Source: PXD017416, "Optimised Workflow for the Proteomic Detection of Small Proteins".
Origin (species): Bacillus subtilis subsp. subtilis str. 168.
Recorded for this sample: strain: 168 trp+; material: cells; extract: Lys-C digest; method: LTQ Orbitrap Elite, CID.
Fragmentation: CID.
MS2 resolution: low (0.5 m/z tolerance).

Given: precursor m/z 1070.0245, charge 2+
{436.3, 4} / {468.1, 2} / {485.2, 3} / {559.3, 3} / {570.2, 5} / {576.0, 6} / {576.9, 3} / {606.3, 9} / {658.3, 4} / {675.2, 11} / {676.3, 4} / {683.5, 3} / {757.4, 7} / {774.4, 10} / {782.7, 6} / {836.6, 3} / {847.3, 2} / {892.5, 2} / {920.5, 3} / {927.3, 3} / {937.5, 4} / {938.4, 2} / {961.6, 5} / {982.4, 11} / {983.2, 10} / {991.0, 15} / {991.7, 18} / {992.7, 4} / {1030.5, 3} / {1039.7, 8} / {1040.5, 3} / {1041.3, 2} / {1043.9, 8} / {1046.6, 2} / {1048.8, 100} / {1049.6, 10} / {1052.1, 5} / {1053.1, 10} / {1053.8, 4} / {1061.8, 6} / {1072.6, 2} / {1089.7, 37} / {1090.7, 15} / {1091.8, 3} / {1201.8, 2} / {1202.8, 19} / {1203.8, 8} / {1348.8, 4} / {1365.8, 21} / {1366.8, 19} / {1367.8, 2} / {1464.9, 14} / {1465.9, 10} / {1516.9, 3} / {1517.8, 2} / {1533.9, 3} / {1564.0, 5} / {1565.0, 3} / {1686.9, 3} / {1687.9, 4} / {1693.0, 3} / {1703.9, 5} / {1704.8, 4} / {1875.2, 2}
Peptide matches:
1. (+43.01)-DQC(+57.02)EVVYLPRTEGISTTK, 80%
2. anything else, 20%
Measured neutral mass: 2138.034 Da
Matched peaks: 1089.7 y_10, 1365.8 y_12, 1366.8 y_12 M+1, 1202.8 y_11, 1090.7 y_10 M+1, 991.0 y_17++, 1464.9 y_13, 675.2 b_5, 982.4 y_17-H2O++, 1465.9 y_13 M+1, 774.4 b_6, 606.3 y_6, 1203.8 y_11 M+1, 757.4 b_6-NH3, 782.7 y_14++, 1564.0 y_14, 1703.9 b_14, 1687.9 b_14-NH3 M+1, 676.3 b_5 M+1, 658.3 b_5-NH3, 1348.8 y_12-NH3, 436.3 y_4, 937.5 b_7, 1704.8 b_14 M+1, 1686.9 b_14-NH3, 1516.9 b_12-NH3, 559.3 b_4-NH3, 1565.0 y_14 M+1, 683.5 y_12++, 1533.9 b_12, 920.5 b_7-NH3, 1693.0 y_15, 836.6 y_8, 927.3 y_16++, 1517.8 b_12-NH3 M+1, 1072.6 y_10-NH3, 938.4 b_7 M+1